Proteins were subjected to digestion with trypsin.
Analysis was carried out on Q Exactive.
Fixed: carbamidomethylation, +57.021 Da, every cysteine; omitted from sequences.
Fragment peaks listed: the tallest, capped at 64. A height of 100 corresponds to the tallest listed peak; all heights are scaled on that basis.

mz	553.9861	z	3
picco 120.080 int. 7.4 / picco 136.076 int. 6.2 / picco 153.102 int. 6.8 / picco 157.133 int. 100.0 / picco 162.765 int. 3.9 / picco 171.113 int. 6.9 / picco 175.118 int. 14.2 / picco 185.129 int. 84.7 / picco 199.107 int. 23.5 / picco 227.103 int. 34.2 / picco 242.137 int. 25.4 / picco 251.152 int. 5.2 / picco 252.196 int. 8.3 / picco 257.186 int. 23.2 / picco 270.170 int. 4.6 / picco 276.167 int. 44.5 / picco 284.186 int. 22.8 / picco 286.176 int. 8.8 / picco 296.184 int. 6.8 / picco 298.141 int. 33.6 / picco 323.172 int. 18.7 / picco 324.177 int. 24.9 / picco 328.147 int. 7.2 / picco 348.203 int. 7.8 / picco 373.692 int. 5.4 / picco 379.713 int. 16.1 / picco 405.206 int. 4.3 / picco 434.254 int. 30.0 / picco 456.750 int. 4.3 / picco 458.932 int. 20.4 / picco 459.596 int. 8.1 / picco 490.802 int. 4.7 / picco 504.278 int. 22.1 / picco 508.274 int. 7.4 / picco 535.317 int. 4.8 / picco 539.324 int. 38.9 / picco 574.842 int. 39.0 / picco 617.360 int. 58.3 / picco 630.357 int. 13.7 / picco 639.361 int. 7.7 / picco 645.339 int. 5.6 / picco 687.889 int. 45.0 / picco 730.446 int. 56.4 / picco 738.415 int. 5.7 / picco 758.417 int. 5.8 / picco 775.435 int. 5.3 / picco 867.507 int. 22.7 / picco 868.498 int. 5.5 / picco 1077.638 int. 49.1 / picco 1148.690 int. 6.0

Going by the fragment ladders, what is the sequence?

The neutral mass is 1658.936 Da for the 3+ precursor at m/z 553.9861.

y series, read from the C-terminus, beginning at water plus a proton (19.018):
y1 175.118: +156.100 = R
y2 276.167: +101.049 = T
y3 405.206: +129.039 = E
y4 504.278: +99.072 = V
y5 617.360: +113.082 = L/I
y6 730.446: +113.086 = L/I
y7 867.507: +137.061 = H
y9 1077.638: +210.131 = a gap that fits L/I + P (order open)
y10 1148.690: +71.052 = A
Step from the final y ion to the whole peptide (MH+): 511.25 = a gap, not read here

The b series goes from the N-terminus, and its starting value is a proton (1.007):
b2 185.129: +184.122 = a gap that fits A + L/I (order open)
b3 286.176: +101.047 = T

b 286.176 plus y 1148.690 differs from the neutral mass plus two protons by 226.09 = a gap that fits E + P (order open)

Reading, N- to C-terminus: {184.122}T{226.09}A{210.131}HLLVETR (unresolved stretches are given as masses). Mass does not tell L from I, so L stands for either.

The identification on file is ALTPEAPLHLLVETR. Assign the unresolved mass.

- AL: calculated 184.121, observed 184.122
- PE: calculated 226.095, observed 226.09
- PL: calculated 210.137, observed 210.131
The whole peptide comes to 1658.936 Da, against 1658.936 measured.

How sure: secure
Explained peaks: {"175.118": "y1 +R", "276.167": "y2 +T", "405.206": "y3 +E", "504.278": "y4 +V", "617.360": "y5 +L", "730.446": "y6 +L", "867.507": "y7 +H", "434.254": "y7++", "490.802": "y8++ +L", "1077.638": "y9 +P", "539.324": "y9++", "1148.690": "y10 +A", "574.842": "y10++", "639.361": "y11++ +E", "687.889": "y12++ +P", "458.932": "y12+++", "738.415": "y13++ +T", "185.129": "b2 +AL", "286.176": "b3 +T", "630.357": "y11-H2O++", "775.435": "b8-H2O", "456.750": "b9-H2O++", "157.133": "a2", "171.113": "int. TP-CO", "199.107": "int. TP", "227.103": "int. PE", "251.152": "int. LH", "298.141": "int. PEA", "348.203": "int. PLH", "508.274": "int. PEAPL", "645.339": "int. PEAPLH"}